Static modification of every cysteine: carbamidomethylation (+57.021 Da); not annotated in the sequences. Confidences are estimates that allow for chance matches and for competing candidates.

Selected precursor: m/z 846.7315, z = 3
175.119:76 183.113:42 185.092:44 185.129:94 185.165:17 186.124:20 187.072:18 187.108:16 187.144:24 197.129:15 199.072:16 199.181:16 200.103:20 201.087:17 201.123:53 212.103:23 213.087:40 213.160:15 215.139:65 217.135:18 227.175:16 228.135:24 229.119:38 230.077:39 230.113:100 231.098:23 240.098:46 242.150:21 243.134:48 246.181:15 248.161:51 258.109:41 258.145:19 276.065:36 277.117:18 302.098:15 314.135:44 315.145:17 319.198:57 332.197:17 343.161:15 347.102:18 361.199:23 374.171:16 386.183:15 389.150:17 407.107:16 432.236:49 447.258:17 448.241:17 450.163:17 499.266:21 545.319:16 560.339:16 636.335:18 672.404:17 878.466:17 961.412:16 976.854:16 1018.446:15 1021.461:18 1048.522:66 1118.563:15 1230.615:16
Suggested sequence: ALAGWMCDILDNMGDESVIQATK (90%)
Formula: C107H172N28O37S3
Calculated monoisotopic mass: 2537.1600 Da
Mass error: +5.0 ppm
Matched intensity: 15%
Taxon: Vibrio anguillarum
Measured neutral mass: 2537.173 Da
Order not shown by the fragments: A1-L2, A3-W5, M6-I9, L10-V18, T22-K23
Peaks accounted for:
- b2, 185.129
- y3, 319.198
- y2, 248.161
- b5, 499.266
- y4, 447.258
- y5, 560.339
- b9, 1018.446

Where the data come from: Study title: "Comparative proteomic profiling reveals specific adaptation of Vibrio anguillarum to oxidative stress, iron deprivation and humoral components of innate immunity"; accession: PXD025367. Species sampled: Vibrio anguillarum. Digest: trypsin. The spectra come from Q Exactive, and fragmentation was by HCD.